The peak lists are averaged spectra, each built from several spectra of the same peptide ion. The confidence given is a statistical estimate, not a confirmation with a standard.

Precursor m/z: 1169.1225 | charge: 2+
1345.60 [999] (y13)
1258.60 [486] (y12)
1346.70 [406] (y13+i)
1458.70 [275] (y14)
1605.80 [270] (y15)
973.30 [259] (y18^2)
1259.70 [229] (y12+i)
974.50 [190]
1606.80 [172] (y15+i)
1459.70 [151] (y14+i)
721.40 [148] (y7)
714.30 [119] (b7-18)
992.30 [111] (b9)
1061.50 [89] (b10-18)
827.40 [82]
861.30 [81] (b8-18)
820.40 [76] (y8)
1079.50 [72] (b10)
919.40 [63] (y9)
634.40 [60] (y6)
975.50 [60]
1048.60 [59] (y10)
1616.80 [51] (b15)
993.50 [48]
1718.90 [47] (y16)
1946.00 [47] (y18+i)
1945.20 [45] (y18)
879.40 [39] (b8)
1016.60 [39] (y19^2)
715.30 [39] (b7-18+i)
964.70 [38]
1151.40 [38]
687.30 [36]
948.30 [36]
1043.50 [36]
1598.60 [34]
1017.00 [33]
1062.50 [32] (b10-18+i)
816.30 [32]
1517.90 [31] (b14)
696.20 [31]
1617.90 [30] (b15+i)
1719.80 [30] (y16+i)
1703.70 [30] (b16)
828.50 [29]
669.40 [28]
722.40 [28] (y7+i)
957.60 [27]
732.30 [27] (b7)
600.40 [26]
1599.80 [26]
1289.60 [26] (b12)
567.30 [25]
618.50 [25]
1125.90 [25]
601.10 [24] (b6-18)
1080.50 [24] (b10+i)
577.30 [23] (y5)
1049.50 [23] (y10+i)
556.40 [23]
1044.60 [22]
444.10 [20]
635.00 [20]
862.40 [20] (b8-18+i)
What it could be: {"FSASPELFISPIEVVSGPYGLK": 0.99}
PTMs: none
Formula: C111H169N23O32
Protein: U3 small nucleolar RNA-associated protein 10 (utp10, O60179)
Protein positions: 1210-1231
Species: Schizosaccharomyces pombe
Stretches of unproven order: F1-A3, P5-E6, P11-I12, P18-K22

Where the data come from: organism=Schizosaccharomyces pombe. Spectra were acquired by CID fragmentation. MS2 resolution: low (0.5 m/z tolerance).